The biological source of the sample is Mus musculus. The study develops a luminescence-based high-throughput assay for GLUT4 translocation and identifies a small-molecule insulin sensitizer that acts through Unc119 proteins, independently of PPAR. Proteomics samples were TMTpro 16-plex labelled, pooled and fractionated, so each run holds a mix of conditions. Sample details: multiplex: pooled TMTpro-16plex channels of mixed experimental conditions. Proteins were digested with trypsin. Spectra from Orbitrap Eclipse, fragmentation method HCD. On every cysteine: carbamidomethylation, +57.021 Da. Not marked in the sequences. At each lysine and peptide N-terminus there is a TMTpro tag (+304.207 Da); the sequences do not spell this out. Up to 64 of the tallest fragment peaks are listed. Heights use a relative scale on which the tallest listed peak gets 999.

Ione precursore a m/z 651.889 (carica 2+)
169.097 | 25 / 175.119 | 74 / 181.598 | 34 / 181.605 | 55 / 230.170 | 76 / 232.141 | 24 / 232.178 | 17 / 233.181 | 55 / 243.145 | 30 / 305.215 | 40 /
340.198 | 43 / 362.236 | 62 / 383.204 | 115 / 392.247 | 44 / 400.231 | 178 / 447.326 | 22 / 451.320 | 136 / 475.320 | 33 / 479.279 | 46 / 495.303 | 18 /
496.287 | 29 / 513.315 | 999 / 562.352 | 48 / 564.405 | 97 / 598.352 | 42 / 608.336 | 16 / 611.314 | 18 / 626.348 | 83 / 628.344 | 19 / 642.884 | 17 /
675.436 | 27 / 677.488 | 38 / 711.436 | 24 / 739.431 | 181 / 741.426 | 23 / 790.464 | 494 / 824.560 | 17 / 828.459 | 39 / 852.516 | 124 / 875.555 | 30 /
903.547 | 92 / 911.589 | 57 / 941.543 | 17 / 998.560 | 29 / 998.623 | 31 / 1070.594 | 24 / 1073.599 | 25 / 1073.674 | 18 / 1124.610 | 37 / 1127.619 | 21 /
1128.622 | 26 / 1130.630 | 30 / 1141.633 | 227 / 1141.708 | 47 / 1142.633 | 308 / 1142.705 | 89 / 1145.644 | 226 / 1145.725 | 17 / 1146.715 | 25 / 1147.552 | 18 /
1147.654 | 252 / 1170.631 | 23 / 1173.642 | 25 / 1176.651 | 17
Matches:
1. GLSLDIPAGR | 0.99
Mods: only the fixed ones | Theoretical neutral mass: 1301.7628 Da | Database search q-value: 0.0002 | Protein's organism: Mus musculus | Order not fixed by the main ion series: P7-A8
Fragment matches: 169.097 PA internal, 175.119 y1, 232.141 y2, 305.215 intact tag, 362.236 b1, 383.204 y4-17, 400.231 y4, 447.326 a2, 475.320 b2, 496.287 y5-17, 513.315 y5, 562.352 b3, 611.314 y6-17, 628.344 y6, 642.884 parent-18^2, 675.436 b4, 741.426 y7, 790.464 b5, 828.459 y8, 875.555 a6, 903.547 b6, 941.543 y9